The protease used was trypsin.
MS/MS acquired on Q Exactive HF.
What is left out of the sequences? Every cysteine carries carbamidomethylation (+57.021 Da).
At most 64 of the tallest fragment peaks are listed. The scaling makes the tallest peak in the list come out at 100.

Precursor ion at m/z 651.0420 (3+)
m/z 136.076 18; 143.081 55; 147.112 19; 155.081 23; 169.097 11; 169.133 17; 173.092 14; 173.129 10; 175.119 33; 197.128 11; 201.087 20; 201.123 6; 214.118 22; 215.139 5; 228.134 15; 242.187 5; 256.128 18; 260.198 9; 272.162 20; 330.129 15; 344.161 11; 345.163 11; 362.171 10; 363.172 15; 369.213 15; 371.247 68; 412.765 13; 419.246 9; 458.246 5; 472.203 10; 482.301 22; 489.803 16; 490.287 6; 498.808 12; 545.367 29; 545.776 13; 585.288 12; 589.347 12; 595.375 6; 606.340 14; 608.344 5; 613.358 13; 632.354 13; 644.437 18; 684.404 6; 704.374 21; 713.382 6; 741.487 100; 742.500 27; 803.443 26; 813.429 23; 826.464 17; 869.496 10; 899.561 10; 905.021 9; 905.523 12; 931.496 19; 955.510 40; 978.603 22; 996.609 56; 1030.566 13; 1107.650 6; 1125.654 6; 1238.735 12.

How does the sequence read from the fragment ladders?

Taking the precursor at m/z 651.0420 with its charge of 3+, we get a neutral mass of 1950.104 Da.

y series, C-terminal residue first, counted from water plus a proton (19.018):
y1 147.112: +128.094 = K
y2 260.198: +113.086 = L/I
y? 545.367: +285.169 = a gap, left open
y? 644.437: +99.070 = V
y? 741.487: +97.050 = P
y? 899.561: +158.074 = tentatively A + S, or G + T, order unknown
y? 996.609: +97.048 = P
y? 1125.654: +129.045 = E
y? 1238.735: +113.081 = L/I
The whole peptide (MH+) lies 712.38 above the last y ion, matching a gap, left open

Series: b; read from: N-terminus; start: a proton (1.007):
b2 143.081: +142.074 = tentatively A + A
b3 214.118: +71.037 = A
b5 472.203: +258.085 = tentatively E + E
b6 585.288: +113.085 = L/I
b7 713.382: +128.094 = K
b8 826.464: +113.082 = L/I
b9 955.510: +129.046 = E

Reading, N- to C-terminus: <gap 142.074>A<gap 258.085>LKLEP<gap 158.074>PV<gap 285.169>LK (unresolved stretches are given as masses). Each L may be isoleucine.

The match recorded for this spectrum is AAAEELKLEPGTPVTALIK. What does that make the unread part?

AA weighs 142.074, for the gap of 142.074.
EE weighs 258.085, for the gap of 258.085.
GT weighs 158.069, for the gap of 158.074.
TAL weighs 285.169, for the gap of 285.169.
The whole peptide comes to 1950.104 Da, against 1950.104 measured.

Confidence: confident
Fragment matches:
| m/z | ion |
|---|---|
| 147.112 | y1 +K |
| 260.198 | y2 +I |
| 545.367 | y5 +TAL |
| 644.437 | y6 +V |
| 741.487 | y7 +P |
| 371.247 | y7++ |
| 899.561 | y9 +GT |
| 996.609 | y10 +P |
| 498.808 | y10++ |
| 1125.654 | y11 +E |
| 1238.735 | y12 +L |
| 869.496 | y16++ |
| 905.021 | y17++ +A |
| 143.081 | b2 +AA |
| 214.118 | b3 +A |
| 472.203 | b5 +EE |
| 585.288 | b6 +L |
| 713.382 | b7 +K |
| 826.464 | b8 +L |
| 955.510 | b9 +E |
| 242.187 | y2-H2O |
| 412.765 | y8-H2O++ |
| 978.603 | y10-H2O |
| 489.803 | y10-H2O++ |
| 1107.650 | y11-H2O |
| 155.081 | PG internal |
| 169.133 | PV-CO internal |
| 173.092 | TA internal |
| 173.129 | VT-CO internal |
| 197.128 | PV internal |
| 201.087 | AE internal |
| 201.123 | VT internal |
| 256.128 | PGT internal |
| 272.162 | VTA internal |
| 330.129 | AEE internal |
| 369.213 | PVTA internal |
| 482.301 | PVTAL internal |
| 905.523 | y17++ isotope |